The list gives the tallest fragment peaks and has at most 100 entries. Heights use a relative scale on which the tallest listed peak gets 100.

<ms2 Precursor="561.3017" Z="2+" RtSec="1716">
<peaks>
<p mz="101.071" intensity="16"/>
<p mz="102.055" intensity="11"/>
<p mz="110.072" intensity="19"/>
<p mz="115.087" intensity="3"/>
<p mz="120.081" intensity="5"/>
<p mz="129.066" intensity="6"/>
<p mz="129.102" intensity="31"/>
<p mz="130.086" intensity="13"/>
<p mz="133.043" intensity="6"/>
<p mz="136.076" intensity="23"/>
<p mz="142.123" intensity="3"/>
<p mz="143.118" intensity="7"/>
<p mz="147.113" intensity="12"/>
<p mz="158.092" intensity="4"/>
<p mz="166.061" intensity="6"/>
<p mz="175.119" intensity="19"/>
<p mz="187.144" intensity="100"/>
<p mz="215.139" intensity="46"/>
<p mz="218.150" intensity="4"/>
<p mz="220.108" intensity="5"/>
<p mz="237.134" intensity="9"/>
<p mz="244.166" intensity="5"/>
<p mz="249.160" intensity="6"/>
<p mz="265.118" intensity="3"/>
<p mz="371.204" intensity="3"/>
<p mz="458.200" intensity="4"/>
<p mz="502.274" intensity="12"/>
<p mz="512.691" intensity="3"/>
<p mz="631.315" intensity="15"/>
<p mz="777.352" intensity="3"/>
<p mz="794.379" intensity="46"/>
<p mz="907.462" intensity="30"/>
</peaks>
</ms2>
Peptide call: TLIYGVNE[Carbamidomethyl]R [likely, 75%]; or something unlisted [unlikely, 25%]
Labelled peaks:
136.076,imm(Y)
158.092,y1-NH3
175.119,y1
187.144,a2
215.139,b2
458.200,y3-NH3
631.315,y5
777.352,y6-NH3
794.379,y6
907.462,y7

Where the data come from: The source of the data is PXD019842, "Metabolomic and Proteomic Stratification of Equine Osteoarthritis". Biological source: Equus caballus. Recorded for this sample: material: synovial fluid; extract: native (no depletion). Protein digestion was performed with trypsin. Instrument of acquisition: Q Exactive.